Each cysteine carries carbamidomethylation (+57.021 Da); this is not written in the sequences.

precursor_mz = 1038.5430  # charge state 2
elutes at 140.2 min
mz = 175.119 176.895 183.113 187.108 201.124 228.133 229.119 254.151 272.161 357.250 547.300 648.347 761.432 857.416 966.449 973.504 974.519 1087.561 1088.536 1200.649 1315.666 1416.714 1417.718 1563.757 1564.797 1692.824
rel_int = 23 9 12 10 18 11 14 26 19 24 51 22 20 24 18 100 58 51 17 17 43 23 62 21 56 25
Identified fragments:
175.119 → y1 +R
547.300 → y4 +PFQ
648.347 → y5 +T
973.504 → y8 +PDL
1087.561 → y9 +N
1416.714 → y12 +TDL
1563.757 → y13 +F
201.124 → b2 +LS
272.161 → b3 +A
761.432 → b7
1200.649 → b11
1315.666 → b12 +D
183.113 → b2-H2O
254.151 → b3-H2O
228.133 → internal LN
229.119 → internal DL
Possible identities:
  LSAIQFTDLNPDLTPFQR (very strong)
Modified residues: none
Precursor mass error: +1.3 ppm
Explained intensity: 61%
Backbone bonds with an ion: 12 of 17
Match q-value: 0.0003
Measured neutral mass: 2075.071 Da
Order not shown by the fragments: L1-S2, I4-Q5, D8-L9, P15-Q17

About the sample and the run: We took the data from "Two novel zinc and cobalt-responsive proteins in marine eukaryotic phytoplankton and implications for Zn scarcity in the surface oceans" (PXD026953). Sample conditions: organism: Thalassiosira pseudonana; strain: CCMP1335; material: whole cells; treatment: cobalt added (no zinc); time: log phase; medium: EDTA-buffered trace metal seawater medium. Peptides were generated by digestion with trypsin. Spectra from Q Exactive.